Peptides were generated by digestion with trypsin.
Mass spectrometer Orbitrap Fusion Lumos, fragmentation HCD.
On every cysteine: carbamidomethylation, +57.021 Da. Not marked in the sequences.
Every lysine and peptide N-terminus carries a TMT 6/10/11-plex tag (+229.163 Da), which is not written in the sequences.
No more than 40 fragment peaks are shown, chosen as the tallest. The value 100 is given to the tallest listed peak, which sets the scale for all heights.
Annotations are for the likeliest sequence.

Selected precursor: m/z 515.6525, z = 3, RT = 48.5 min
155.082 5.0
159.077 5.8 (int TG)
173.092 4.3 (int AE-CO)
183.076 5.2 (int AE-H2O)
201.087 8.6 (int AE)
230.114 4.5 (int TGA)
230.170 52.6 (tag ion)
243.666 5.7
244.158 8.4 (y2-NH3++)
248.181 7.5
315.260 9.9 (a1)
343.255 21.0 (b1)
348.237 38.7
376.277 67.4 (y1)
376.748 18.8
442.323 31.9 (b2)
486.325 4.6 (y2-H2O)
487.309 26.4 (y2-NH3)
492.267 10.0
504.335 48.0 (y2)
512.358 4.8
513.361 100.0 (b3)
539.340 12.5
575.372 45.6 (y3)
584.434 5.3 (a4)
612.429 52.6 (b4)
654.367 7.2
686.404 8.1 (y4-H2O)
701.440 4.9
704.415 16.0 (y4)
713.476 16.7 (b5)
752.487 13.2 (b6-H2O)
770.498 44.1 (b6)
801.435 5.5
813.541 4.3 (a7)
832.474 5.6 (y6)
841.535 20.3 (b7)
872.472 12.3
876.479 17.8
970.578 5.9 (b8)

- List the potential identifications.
  IVAVTGAEAQK (high, 99%)

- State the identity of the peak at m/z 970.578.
  m/z 970.578, ion b8, the first 8 residues (IVAVTGAE), charge 1+.